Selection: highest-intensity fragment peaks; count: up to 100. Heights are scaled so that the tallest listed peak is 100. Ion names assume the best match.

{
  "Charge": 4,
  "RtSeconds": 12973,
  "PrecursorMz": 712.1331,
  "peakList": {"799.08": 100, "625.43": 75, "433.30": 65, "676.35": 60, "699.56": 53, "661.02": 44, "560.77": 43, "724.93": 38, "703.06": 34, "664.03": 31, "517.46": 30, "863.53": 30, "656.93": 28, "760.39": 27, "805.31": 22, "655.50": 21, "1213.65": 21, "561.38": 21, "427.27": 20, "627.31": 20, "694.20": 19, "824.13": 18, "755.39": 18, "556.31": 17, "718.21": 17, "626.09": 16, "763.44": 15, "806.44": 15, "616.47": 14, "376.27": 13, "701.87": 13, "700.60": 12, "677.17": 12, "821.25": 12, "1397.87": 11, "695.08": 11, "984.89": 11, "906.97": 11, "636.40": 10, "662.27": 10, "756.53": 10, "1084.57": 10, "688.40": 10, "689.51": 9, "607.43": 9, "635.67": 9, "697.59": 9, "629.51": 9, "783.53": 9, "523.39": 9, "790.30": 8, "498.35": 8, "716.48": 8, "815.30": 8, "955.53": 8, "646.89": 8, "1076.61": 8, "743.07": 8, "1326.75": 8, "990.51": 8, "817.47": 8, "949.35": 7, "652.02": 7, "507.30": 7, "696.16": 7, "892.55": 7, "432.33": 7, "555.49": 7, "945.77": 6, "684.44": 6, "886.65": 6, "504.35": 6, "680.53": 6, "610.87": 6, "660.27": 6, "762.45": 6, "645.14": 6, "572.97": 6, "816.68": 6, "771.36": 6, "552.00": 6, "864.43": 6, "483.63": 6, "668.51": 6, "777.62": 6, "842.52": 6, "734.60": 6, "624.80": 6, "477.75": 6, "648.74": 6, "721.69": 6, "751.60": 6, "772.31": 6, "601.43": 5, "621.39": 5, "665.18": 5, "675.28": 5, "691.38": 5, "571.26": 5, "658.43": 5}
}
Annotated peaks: [(376.27, "y1"), (433.30, "y2"), (561.38, "y3"), (676.35, "y4"), (517.46, "y5++"), (560.77, "y6++"), (625.43, "y7++"), (661.02, "y8++"), (724.93, "y9++"), (760.39, "y10++"), (783.53, "y17+++"), (821.25, "y18+++"), (498.35, "b5"), (627.31, "b6"), (755.39, "b7"), (842.52, "b8"), (955.53, "b9"), (1084.57, "b10"), (1213.65, "b11"), (607.43, "b11++"), (1326.75, "b12"), (664.03, "b12++"), (699.56, "b13++"), (763.44, "b14++"), (799.08, "b15++"), (863.53, "b16++"), (906.97, "b17++"), (658.43, "y4-H2O"), (677.17, "y4 iso1"), (756.53, "b7 iso1")]
Proposed sequence: VADVLEQSLEELAQAESK(tmt)DQGK(tmt), confident
Formula: C116[13C]8H207N29[15N]2O44 | Calculated mass: 2844.5122 Da | Cleavages seen: 18 of 21

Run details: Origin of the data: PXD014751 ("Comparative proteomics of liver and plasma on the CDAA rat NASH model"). The sample comes from Rattus norvegicus. Conditions of this sample: strain: Han Wistar (RjHan:WI); time: 12 weeks on diet; diet: CDAA and CSAA animals mixed in one TMT plex. Proteolytic enzyme: trypsin. Instrument and fragmentation method: Orbitrap Fusion Lumos, CID. Fragment m/z values are accurate only to about 0.5.